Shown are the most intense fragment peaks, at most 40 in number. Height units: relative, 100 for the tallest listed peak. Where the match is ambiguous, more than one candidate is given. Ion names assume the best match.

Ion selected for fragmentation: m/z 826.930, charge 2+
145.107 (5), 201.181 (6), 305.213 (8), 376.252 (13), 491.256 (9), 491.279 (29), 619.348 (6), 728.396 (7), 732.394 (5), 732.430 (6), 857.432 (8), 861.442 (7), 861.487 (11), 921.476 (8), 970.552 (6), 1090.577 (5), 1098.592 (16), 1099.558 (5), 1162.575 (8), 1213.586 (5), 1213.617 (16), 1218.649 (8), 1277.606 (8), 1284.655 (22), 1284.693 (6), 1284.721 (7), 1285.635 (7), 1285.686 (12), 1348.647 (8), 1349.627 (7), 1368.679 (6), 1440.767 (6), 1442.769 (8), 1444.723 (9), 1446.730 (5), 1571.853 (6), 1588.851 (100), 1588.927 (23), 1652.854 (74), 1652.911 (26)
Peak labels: 1162.58 -> y9, 1277.61 -> y10 +D, 376.25 -> b1 +[+304.2054]-A, 491.28 -> b2 +D, 619.35 -> b3 +Q, 732.43 -> b4 +I, 1090.58 -> b7 +ETQ, 1218.65 -> b8 +Q, 1098.59 -> y9-CH4SO, 1213.62 -> y10-CH4SO, 305.21 -> intact tag
Candidate sequences:
#1 [+304.2054]-ADQIETQQLM[+15.9949]R | very likely, 90%
Modified residues: an iTRAQ 8-plex tag on the N-terminus and oxidation on M10 | Elemental formula: C61[13C]7H117N20[15N]O24S | Calculated monoisotopic mass: 1651.8506 Da | Share of listed intensity explained: 23% | Backbone bonds with an ion: 6 of 10 | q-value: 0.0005

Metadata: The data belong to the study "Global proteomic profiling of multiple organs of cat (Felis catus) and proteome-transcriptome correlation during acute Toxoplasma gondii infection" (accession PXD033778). The material is from Felis catus. Sample conditions: time: 7 days post-infection. The digestion used trypsin. Analysis was carried out on TripleTOF 5600.